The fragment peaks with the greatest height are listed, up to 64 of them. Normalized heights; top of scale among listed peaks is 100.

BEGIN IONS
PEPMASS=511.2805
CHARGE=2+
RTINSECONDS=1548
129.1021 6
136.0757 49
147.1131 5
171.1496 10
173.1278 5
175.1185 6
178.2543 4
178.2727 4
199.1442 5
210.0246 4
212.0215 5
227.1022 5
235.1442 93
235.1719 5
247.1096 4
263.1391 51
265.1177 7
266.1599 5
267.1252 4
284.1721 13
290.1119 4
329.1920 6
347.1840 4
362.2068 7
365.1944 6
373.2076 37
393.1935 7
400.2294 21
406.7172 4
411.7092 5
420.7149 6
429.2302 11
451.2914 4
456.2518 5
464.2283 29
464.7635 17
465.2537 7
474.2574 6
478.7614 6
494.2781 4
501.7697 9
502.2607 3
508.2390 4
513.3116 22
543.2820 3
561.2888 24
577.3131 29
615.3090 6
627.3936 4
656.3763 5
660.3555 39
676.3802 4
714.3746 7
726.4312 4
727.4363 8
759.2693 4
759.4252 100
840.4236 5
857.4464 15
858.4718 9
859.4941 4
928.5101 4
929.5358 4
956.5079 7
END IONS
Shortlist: {"YVVVSTPEK": "99%"}
Modified residues: none; Share of listed intensity explained: 56%; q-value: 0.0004; Protein match: Basigin (Bsg, P18572); Organism: Mus musculus; Order not shown by the fragments: Y1-V2, P7-E8
Matched peaks:
ion	m/z
y1 +K	147.1131
y3 +PE	373.2076
y4 +T	474.2574
y5 +S	561.2888
y6 +V	660.3555
y7 +V	759.4252
b2 +YV	263.1391
b3 +V	362.2068
y1-H2O	129.1021
y5-H2O	543.2820
b8-H2O	857.4464
a2	235.1442
int VV-CO	171.1496
int VV	199.1442
int PE	227.1022
immonium Y	136.0757
Another precursor seems to contribute: KREELSNVLAAM(+15.99)R/3 at m/z 511.61, with y1 175.1185, y3 393.1935, y4 464.2283, y5 577.3131, b5 656.3763, y6 676.3802

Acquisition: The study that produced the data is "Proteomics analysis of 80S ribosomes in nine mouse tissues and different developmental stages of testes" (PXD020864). The sample was taken from Mus musculus. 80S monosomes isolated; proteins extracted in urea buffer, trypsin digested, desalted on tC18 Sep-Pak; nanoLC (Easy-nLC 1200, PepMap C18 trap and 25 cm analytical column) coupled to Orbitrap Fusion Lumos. Recorded for this sample: material: testis; time: 4 weeks postnatal; extract: 80S ribosome (monosome) proteins. Protease: trypsin. MS instrument: Orbitrap Fusion Lumos | fragmentation: HCD.